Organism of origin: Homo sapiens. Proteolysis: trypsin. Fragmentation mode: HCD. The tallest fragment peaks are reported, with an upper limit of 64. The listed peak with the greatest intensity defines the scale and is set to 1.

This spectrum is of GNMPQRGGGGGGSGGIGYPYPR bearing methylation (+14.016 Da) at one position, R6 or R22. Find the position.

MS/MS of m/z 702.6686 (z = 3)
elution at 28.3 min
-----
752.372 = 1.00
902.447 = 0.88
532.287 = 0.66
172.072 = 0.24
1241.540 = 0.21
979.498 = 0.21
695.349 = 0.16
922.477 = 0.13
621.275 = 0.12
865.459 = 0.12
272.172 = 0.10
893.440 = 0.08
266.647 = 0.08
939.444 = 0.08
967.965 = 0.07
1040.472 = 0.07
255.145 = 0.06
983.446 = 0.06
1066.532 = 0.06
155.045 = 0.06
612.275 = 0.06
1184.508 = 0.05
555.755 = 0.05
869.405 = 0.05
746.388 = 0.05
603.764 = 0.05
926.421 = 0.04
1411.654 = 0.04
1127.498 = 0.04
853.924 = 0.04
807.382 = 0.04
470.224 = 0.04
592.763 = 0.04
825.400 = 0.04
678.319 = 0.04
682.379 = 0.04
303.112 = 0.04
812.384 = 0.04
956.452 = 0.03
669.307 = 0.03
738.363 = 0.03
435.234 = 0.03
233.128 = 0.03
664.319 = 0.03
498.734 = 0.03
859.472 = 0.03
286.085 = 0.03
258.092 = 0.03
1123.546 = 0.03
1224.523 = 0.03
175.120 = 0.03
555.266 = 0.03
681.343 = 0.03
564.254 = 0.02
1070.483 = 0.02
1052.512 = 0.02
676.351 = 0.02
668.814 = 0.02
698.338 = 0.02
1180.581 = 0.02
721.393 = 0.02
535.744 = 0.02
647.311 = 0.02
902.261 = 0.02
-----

GNMPQR(+14.02)GGGGGGSGGIGYPYPR, modified at R6. With the modification on R6 there is a fit to y4+ at 532.287, y6+ at 752.372 and b15+ at 1241.540; with it on R22 there is not.

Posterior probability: 0.99
Marked peaks: 155.045 is b2-NH3+; 172.072 is b2+; 175.120 is y1+; 255.145 is y2-NH3+; 266.647 is y4++; 272.172 is y2+; 286.085 is b3-NH3+; 303.112 is b3+; 435.234 is y3+; 532.287 is y4+; 564.254 is b13++; 592.763 is b14++; 612.275 is b15-H2O++; 621.275 is b15++; 668.814 is b16-H2O++; 669.307 is b16-NH3++; 678.319 is y5-NH3+; 695.349 is y5+; 698.338 is b6+; 752.372 is y6+; 812.384 is b8+; 853.924 is y18++; 865.459 is y7+; 869.405 is b9+; 893.440 is y19-H2O++; 902.447 is y19++; 922.477 is y8+; 926.421 is b10+; 967.965 is y20++; 979.498 is y9+; 983.446 is b11+; 1040.472 is b12+; 1066.532 is y10+; 1123.546 is y11+; 1127.498 is b13+; 1180.581 is y12+; 1224.523 is b15-NH3+; 1241.540 is b15+; 1411.654 is b17+